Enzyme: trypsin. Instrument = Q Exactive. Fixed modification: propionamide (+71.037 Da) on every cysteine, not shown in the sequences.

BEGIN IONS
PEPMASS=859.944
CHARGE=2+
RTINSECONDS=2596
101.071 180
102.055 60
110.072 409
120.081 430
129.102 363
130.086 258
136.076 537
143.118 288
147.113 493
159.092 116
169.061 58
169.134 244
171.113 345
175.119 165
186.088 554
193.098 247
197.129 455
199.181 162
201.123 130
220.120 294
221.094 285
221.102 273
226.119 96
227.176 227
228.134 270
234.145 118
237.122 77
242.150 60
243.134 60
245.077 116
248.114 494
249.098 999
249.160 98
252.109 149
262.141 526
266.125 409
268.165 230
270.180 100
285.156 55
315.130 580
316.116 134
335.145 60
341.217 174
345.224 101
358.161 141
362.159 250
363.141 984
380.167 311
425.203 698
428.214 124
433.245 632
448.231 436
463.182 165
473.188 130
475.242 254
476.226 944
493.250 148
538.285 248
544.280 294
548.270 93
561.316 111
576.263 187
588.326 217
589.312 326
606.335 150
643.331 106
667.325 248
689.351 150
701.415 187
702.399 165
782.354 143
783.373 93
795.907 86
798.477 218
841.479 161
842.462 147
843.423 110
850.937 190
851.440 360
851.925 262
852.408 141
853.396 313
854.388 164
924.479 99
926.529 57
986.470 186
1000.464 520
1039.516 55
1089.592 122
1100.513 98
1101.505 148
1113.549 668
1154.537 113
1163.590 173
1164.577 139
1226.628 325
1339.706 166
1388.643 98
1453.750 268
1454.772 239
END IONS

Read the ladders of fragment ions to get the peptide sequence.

The precursor is at m/z 859.944, its charge is 2+, and its neutral mass is 1717.873 Da.

y ions, from the C-terminus, starting at water plus a proton (19.018):
y1 147.113: +128.095 = K
y2 262.141: +115.028 = D
y3 425.203: +163.062 = Y
y4 538.285: +113.082 = L/I
y5 667.325: +129.040 = E
y6 782.354: +115.029 = D
y7 853.396: +71.042 = A
y8 1000.464: +147.068 = F
y9 1113.549: +113.085 = L/I
y10 1226.628: +113.079 = L/I
y11 1339.706: +113.078 = L/I
y12 1453.750: +114.044 = N
End of the y ladder to MH+: 265.13 = a gap, perhaps H + Q

b series read N-terminus first; origin at a proton (1.007):
b2 266.125: +265.118 = a gap, perhaps H + Q
b3 380.167: +114.042 = N
b4 493.250: +113.083 = L/I
b5 606.335: +113.085 = L/I

Result: [gap 265.118]NLLLFADELYDK, incomplete where a mass is shown. Mass does not tell L from I, so L stands for either.

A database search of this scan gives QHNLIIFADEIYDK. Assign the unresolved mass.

Gap 265.118 -> QH (265.117)
Its calculated mass is 1717.868 Da, and the precursor gives 1717.873.

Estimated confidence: 0.99
Peak labels: 101.071 (a1); 102.055 (imm(E)); 110.072 (imm(H)); 120.081 (imm(F)); 129.102 (y1-H2O); 130.086 (y1-NH3); 136.076 (imm(Y)); 147.113 (y1); 199.181 (LI-CO internal); 227.176 (LI internal); 228.134 (NL internal); 243.134 (EI internal); 245.077 (DE internal); 248.114 (b2-H2O); 249.098 (b2-NH3); 252.109 (HN internal); 262.141 (y2); 266.125 (b2); 316.116 (ADE internal); 341.217 (NLI internal); 358.161 (DEI internal); 362.159 (b3-H2O); 363.141 (b3-NH3); 380.167 (b3); 425.203 (y3); 463.182 (FADE internal); 475.242 (b4-H2O); 476.226 (b4-NH3); 493.250 (b4); 538.285 (y4); 548.270 (y9-H2O++); 588.326 (b5-H2O); 589.312 (b5-NH3); 606.335 (b5); 667.325 (y5); 701.415 (b6-H2O); 702.399 (b6-NH3); 782.354 (y6); 795.907 (y13++); 850.937 (precursor-H2O++); 851.440 (precursor-NH3++); 853.396 (y7); 1000.464 (y8); 1113.549 (y9); 1163.590 (b10-H2O); 1164.577 (b10-NH3); 1226.628 (y10); 1339.706 (y11); 1453.750 (y12)